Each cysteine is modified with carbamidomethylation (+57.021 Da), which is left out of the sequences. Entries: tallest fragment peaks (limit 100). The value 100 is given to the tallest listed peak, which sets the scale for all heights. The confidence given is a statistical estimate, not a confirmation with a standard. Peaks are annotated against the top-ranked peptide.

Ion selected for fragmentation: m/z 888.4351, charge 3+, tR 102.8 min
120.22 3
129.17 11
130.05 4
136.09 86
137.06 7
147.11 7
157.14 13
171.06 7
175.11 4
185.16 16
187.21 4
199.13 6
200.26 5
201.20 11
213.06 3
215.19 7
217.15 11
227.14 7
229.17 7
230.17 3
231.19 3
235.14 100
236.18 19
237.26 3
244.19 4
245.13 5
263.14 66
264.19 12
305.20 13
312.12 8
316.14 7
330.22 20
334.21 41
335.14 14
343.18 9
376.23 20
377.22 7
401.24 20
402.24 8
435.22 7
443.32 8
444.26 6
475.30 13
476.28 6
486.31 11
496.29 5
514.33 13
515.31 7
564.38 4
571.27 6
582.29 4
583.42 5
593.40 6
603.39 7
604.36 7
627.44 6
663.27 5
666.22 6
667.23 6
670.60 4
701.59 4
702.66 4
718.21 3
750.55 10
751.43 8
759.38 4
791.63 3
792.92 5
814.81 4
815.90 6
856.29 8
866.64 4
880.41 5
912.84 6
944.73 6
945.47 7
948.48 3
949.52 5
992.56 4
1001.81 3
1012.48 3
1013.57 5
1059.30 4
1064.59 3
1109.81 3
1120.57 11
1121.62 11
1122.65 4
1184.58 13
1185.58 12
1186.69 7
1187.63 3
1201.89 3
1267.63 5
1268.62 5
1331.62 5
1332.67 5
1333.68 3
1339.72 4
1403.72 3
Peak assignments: 120.22 = immonium F, 129.17 = y1-H2O+, 136.09 = immonium Y, 147.11 = y1+, 235.14 = a2+, 245.13 = b2-H2O+, 263.14 = b2+, 305.20 = y3+, 316.14 = b3-H2O+, 334.21 = b3+, 376.23 = y4+, 377.22 = y4+ isotope, 475.30 = y5+, 603.39 = y6+, 663.27 = b6+, 750.55 = y7+, 1012.48 = y9+, 1184.58 = y11+, 1185.58 = y11+ isotope, 1331.62 = y12+
Candidates, best first:
- YVALTDILGAEDAFGDM[Oxidation]DFKVAGTK, probability 0.99
Chemical formula: C119H183N27O40S
Calculated monoisotopic mass: 2662.2836 Da
Precursor error: -0.1 ppm
Matched intensity: 45%
Source protein: Polyribonucleotide nucleotidyltransferase (pnp, A0QVQ5)
Protein positions: 515-539
Organism: Mycolicibacterium smegmatis
Order not shown by the fragments: Y1-V2, L4-D6, I7-A13, G15-D16, M17-D18, G23-T24

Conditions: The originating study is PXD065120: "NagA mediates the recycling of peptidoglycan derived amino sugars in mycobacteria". The specimen is from Mycolicibacterium smegmatis. Conditions of this sample: material: whole cells; medium: Middlebrook 7H9; time: mid-exponential phase (OD600 0.8); genotype: wild type. Protease used: trypsin. The mass spectrometer used for acquisition was Orbitrap Fusion. Fragment masses are of low resolution, good to about 0.5 m/z.